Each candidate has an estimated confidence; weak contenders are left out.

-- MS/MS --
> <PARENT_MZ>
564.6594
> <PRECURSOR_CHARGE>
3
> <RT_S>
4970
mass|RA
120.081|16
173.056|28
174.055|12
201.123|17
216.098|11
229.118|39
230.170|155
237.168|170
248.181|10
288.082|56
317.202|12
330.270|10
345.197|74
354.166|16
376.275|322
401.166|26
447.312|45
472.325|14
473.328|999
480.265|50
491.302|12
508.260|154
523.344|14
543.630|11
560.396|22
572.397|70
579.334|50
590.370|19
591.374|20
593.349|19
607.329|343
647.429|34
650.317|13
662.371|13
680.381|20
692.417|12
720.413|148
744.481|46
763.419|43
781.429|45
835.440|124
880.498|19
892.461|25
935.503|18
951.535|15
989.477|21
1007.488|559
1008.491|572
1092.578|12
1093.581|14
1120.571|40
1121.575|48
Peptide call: (+229.16)-DYVIDGDLVPK(+229.16) [0.75]; alternatively (+229.16)-DYVIDGDIVPK(+229.16) [0.25]
Mass alone cannot separate the I and L versions.
Precursor neutral mass: 1690.956 Da
Peak assignments for the first candidate: 376.275 (y1), 473.328 (y2), 237.168 (y2++), 572.397 (y3), 345.197 (b1), 508.260 (b2), 607.329 (b3), 720.413 (b4), 835.440 (b5), 892.461 (b6), 1007.488 (b7), 1120.571 (b8), 989.477 (b7-H2O), 317.202 (a1), 480.265 (a2), 579.334 (a3), 692.417 (a4), 1092.578 (a8), 173.056 (int DG), 201.123 (int ID-CO), 229.118 (int ID), 288.082 (int DGD), 401.166 (int IDGD), 230.170 (whole tag), 1008.491 (b7 isotope), 1093.581 (a8 isotope), 1121.575 (b8 isotope)

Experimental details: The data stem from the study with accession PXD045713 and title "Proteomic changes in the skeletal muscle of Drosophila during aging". Species: Drosophila melanogaster. The sample: run type: fraction series; strain: w1118; material: thorax (skeletal muscle), male; mixed conditions: age 1 week and 8 weeks; fraction: 10. Peptides were produced with trypsin as the protease. Instrument: Orbitrap Fusion (fragmentation by HCD).